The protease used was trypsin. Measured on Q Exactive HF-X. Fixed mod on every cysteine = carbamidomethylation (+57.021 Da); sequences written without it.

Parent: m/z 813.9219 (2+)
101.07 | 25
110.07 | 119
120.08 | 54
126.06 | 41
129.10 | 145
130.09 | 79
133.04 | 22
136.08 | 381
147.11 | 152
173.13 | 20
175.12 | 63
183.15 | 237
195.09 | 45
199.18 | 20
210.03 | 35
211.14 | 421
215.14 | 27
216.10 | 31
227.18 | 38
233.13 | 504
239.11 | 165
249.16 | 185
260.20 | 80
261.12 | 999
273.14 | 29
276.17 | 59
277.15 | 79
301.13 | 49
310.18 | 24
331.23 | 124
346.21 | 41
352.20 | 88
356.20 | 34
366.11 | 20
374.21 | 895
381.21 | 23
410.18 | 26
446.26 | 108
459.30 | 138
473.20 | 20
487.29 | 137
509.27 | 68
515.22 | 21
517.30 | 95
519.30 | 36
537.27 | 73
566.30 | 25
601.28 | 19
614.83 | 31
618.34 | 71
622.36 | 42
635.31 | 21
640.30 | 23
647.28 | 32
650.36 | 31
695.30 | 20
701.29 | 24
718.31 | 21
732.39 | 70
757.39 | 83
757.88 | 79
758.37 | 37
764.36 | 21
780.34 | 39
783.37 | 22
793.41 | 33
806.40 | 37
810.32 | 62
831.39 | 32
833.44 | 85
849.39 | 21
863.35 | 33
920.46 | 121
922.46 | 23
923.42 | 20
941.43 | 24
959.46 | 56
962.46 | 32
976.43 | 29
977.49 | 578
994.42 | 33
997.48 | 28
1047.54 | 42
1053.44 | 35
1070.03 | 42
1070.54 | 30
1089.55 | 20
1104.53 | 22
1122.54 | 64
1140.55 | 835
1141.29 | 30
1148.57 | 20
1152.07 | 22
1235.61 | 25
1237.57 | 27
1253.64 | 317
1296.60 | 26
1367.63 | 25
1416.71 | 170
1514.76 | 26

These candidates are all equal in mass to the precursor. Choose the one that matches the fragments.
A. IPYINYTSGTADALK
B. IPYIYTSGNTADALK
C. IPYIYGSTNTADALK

IPYIYGSTNTADALK (C). The matched b and y ions number 15 for A, 18 for B and 20 for C.

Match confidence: 99%
Marked peaks:
int. PY: 261.12
b3: 374.21
y11: 1140.55
y10: 977.49
int. PY-CO: 233.13
b2: 211.14
immonium Y: 136.08
y12: 1253.64
a2: 183.15
int. YI-CO: 249.16
y13: 1416.71
y1: 147.11
y1-H2O: 129.10
a4: 459.30
b4: 487.29
y3: 331.23
y9: 920.46
y4: 446.26
y5: 517.30
y8: 833.44
y14++: 757.39
y2: 260.20
int. YI: 277.15
y1-NH3: 130.09
int. PYIY: 537.27
y6: 618.34
y7: 732.39
y11-H2O: 1122.54
a5: 622.36
a3: 346.21
b3-H2O: 356.20
int. TN: 216.10
b5: 650.36
b12: 1296.60
b13: 1367.63
y12-H2O: 1235.61